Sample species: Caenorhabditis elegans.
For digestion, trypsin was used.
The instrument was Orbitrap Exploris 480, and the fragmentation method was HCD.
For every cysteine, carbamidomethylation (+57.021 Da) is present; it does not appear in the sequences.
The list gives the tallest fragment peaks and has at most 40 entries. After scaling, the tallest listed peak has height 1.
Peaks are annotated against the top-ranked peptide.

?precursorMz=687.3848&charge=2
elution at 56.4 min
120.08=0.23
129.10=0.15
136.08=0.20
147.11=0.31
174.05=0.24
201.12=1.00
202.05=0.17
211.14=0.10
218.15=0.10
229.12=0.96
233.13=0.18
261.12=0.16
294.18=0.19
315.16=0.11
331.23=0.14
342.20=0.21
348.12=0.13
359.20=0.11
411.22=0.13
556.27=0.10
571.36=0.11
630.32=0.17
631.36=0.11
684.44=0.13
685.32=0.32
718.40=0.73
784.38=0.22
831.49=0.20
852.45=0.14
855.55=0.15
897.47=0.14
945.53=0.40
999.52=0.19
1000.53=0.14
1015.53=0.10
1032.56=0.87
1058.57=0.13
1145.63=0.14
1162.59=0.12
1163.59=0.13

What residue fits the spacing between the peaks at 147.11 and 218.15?
For a gap of 71.04, the match is alanine (A), with residue mass 71.04.

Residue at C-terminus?
K, that is, lysine.

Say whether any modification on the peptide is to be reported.
No, none.

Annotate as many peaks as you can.
201.12 -> a_2, 229.12 -> b_2, 1032.56 -> y_10, 718.40 -> y_7, 945.53 -> y_9, 147.11 -> y_1, 342.20 -> b_3, 831.49 -> y_8, 129.10 -> y_1-H2O, 331.23 -> y_3, 411.22 -> b_4-H2O, 315.16 -> internal-LSN, 1015.53 -> y_10-NH3, 218.15 -> y_2

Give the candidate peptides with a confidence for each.
DLLSNISNSVLAK, probability 99%

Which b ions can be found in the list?
b2 and b3.

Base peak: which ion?
Ion: a_2. m/z: 201.12. Corresponds to the first 2 residues (DL), charge 1+, minus CO.

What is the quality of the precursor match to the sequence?
Computed m/z 687.3854, giving -0.8 ppm error.